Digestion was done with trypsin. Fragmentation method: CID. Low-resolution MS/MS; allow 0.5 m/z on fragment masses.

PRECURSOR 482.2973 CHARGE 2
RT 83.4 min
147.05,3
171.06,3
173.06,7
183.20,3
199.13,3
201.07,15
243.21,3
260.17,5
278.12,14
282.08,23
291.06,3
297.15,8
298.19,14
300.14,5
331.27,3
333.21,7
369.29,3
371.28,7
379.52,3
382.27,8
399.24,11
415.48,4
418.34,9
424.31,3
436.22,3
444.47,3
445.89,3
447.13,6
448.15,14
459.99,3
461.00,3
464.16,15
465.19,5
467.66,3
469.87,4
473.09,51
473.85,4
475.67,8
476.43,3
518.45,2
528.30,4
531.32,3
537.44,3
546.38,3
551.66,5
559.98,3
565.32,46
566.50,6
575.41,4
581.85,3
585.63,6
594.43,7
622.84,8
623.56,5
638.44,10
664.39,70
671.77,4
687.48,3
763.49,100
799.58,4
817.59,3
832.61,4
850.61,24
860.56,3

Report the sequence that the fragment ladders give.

Given a precursor m/z of 482.2973 and a charge of 2+, the neutral mass equals 962.580 Da.

Take water plus a proton (19.018) as the start and read the y series from the C-terminus:
y1 147.05: +128.03 = K/Q
y2 260.17: +113.12 = L/I
y3 331.27: +71.10 = A
y4 418.34: +87.07 = S
y5 565.32: +146.98 = F
y6 664.39: +99.07 = V
y7 763.49: +99.10 = V
y8 850.61: +87.12 = S
Last y ion to MH+: 112.98 = L/I

Here is the b series, read from the N-terminus and starting from a proton (1.007):
b2 201.07: +200.06 = a mass that would fit A + E, or L/I + S, or T + V
b3 300.14: +99.07 = V
b4 399.24: +99.10 = V
b5 546.38: +147.14 = F
b? 817.59: +271.21 = a mass that would fit D + R
MH+ - H2O - last b ion: 127.99 = K/Q

Record: peptide ISVVFSALK, matched; mass 962.580 Da, calculated. The mass differences alone cannot distinguish L from I or K from Q.

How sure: secure
Assignments: 147.05 -> y_1 | 260.17 -> y_2 | 331.27 -> y_3 | 418.34 -> y_4 | 565.32 -> y_5 | 664.39 -> y_6 | 763.49 -> y_7 | 850.61 -> y_8 | 201.07 -> b_2 | 300.14 -> b_3 | 399.24 -> b_4 | 546.38 -> b_5 | 817.59 -> b_8 | 243.21 -> y_2-NH3 | 183.20 -> b_2-H2O | 282.08 -> b_3-H2O | 528.30 -> b_5-H2O | 173.06 -> a_2 | 371.28 -> a_4 | 473.09 -> precursor-H2O^2 | 566.50 -> y_5 isotope